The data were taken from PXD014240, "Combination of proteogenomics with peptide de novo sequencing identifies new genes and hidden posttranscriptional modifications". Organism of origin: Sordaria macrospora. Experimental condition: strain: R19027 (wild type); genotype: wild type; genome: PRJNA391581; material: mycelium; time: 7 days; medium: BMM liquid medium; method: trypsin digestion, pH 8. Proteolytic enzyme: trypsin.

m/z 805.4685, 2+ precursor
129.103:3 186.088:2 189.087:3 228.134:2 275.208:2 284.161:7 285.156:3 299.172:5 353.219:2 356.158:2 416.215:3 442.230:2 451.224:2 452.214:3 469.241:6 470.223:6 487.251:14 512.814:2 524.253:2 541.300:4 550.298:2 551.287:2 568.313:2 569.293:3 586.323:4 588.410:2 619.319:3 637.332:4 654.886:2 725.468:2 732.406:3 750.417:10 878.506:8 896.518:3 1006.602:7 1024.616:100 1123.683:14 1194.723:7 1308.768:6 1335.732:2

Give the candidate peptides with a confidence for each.
STLNAVPTTHSLLKK, secure

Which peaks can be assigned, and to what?
1024.616: y(9); 487.251: b(5); 1123.683: y(10); 1194.723: y(11); 1006.602: y(9)-H2O; 284.161: b(3)-H2O; 470.223: b(5)-NH3; 469.241: b(5)-H2O; 1308.768: y(12); 299.172: internal-LNA; 637.332: internal-PTTHSL; 586.323: b(6); 416.215: b(4); 129.103: y(1)-H2O; 189.087: b(2); 285.156: internal-NAV; 569.293: b(6)-NH3; 228.134: internal-LN; 568.313: b(6)-H2O; 588.410: y(5); 512.814: y(9)++; 725.468: y(6); 186.088: internal-NA; 275.208: y(2); 1335.732: b(13); 654.886: y(12)++

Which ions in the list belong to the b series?
b2, b4, b5, b6 and b13.

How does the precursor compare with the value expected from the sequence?
Calculated m/z 805.4672 implies an error of +1.6 ppm.

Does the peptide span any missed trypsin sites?
Total missed: 1 (after K14).

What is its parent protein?
Protein transport protein SEC24 (SMACR_03493, A0A8S8ZGI0), residues 221 to 235.